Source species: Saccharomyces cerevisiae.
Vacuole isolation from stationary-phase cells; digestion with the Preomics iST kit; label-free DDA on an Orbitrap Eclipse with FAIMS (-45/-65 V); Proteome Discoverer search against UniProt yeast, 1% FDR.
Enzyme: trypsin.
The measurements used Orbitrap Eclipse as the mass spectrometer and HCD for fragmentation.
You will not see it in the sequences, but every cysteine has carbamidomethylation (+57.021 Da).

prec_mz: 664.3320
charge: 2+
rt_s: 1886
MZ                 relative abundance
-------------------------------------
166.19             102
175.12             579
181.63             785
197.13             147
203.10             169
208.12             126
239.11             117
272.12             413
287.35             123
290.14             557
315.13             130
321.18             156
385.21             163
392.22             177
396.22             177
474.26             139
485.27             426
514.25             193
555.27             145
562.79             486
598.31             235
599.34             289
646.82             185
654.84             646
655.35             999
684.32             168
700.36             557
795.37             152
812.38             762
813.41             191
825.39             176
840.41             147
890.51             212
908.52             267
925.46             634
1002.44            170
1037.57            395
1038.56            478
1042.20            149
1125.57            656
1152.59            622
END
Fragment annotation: y3 +SSK at 321.18 | y4 +A at 392.22 | y5 +Y at 555.27 | y6 +E at 684.32 | y7 +Q at 812.38 | y8 +I at 925.46 | y10 +SL at 1125.57 | b2 +TT at 203.10 | b3-18 at 272.12 | b4-18 at 385.21
Plausible peptides:
  TTSLIQEYASSK - very likely, 90%
Mods: none
Elemental formula: C57H94N14O22
Explained intensity: 26%
Bond coverage: 7 of 11
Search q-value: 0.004
Source protein: V-type proton ATPase subunit d (VMA6, P32366)
Organism: Saccharomyces cerevisiae
Neutral mass: 1326.649 Da